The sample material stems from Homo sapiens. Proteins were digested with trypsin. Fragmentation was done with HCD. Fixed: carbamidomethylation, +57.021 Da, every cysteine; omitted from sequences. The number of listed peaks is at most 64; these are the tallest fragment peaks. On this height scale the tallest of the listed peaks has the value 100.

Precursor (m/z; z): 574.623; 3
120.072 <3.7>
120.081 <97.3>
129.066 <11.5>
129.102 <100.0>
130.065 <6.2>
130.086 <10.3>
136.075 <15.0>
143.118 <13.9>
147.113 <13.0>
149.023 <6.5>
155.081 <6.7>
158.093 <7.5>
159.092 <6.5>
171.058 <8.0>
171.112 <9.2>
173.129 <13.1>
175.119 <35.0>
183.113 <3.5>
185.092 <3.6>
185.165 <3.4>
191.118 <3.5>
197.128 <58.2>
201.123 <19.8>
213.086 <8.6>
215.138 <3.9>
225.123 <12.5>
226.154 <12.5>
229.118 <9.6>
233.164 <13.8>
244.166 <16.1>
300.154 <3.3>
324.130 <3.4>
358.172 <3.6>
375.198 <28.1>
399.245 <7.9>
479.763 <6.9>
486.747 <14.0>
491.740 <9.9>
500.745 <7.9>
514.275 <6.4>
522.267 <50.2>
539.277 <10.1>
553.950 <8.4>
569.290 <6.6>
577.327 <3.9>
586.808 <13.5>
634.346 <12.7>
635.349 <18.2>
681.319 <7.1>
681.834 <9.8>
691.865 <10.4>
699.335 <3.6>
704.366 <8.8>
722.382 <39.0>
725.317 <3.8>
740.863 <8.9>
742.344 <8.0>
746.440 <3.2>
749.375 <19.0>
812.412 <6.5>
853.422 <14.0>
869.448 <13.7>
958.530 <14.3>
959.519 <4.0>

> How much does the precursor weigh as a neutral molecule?
1720.847 Da, which is the difference m/z − 1.00728 multiplied by 3.

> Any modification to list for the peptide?
The answer is yes: cyclisation to pyroglutamate on the N-terminus.

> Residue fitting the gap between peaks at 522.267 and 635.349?
The distance between the peaks is 113.082, which fits the residue mass of leucine or isoleucine (L/I), 113.084.

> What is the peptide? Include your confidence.
[Gln->pyro-Glu]-QIDDNRKFSLFAER
Assignment confidence: 0.99
Also possible: n/a

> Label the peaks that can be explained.
120.081 F immonium
158.093 y1-NH3
173.129 SL-CO internal
175.119 y1
183.113 SL-H2O internal
197.128 a2
201.123 SL internal
225.123 b2
229.118 ID internal
358.172 y3-NH3
375.198 y3
399.245 NRK internal
491.740 b8-H2O^2
500.745 b8^2
514.275 DNRK internal
522.267 y4
577.327 y9^2
634.346 y10^2
635.349 y5
691.865 y11^2
704.366 y6-H2O
722.382 y6
725.317 b6
740.863 y12-NH3^2
749.375 y12^2
853.422 b7
869.448 y7

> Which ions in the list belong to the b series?
b2, b6, b7 and b8.

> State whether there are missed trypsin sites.
2 (after R6 and K7).